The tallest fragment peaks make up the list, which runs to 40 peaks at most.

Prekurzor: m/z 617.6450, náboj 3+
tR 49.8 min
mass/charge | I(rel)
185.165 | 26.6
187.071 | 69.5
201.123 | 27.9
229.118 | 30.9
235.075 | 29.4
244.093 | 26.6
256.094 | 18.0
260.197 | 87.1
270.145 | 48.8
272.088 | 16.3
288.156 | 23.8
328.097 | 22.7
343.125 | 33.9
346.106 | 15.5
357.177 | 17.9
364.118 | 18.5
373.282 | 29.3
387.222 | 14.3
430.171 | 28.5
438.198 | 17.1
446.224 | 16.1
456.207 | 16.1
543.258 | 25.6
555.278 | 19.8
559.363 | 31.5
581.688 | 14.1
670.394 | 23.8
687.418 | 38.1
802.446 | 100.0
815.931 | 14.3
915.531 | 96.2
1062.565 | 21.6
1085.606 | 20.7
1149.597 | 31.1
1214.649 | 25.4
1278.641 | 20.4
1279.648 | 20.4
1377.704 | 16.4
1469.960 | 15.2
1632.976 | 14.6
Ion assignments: 260.20 = y2, 373.28 = y3, 559.36 = y4, 687.42 = y5, 802.45 = y6, 915.53 = y7, 1062.57 = y8, 1149.60 = y9, 1278.64 = y10, 1377.70 = y11, 187.07 = b2, 670.39 = y5-NH3, 1085.61 = y9-CH4SO, 1214.65 = y10-CH4SO, 256.09 = b3-H2O, 343.13 = b4-H2O, 456.21 = b5-H2O, 555.28 = b6-H2O, 201.12 = SL internal, 229.12 = VE internal, 235.08 = SM(+15.99) internal, 244.09 = DQ internal, 270.15 = SSL-H2O internal, 288.16 = SSL internal, 346.11 = ESM(+15.99)-H2O internal, 357.18 = LDQ internal, 364.12 = ESM(+15.99) internal, 387.22 = SSLV internal, 430.17 = DQW internal, 543.26 = LDQW internal, 1279.65 = y10 isotope
Peptide: ADSSLVESM(+15.99)LDQWILK (0.99)
Modified residues: oxidation on M9 | Theoretical neutral mass: 1849.9132 Da | Share of listed intensity explained: 87% | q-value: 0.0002 | Protein match: Transcriptional regulator HTH-type FeoC domain-containing protein (CT1741, Q8KBP4) | Taxon: Chlorobaculum tepidum | Precursor neutral mass: 1849.913 Da | Order not fixed by the main ion series: A1-D2, S3-L5, L15-K16

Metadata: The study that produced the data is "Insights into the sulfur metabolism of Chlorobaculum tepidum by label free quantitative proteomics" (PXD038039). The specimen is from Chlorobaculum tepidum TLS. Conditions of this sample: material: extracellular sulfur globules; time: 40 hours post incubation. Proteins were proteolysed with trypsin. MS2 fragmentation method: HCD.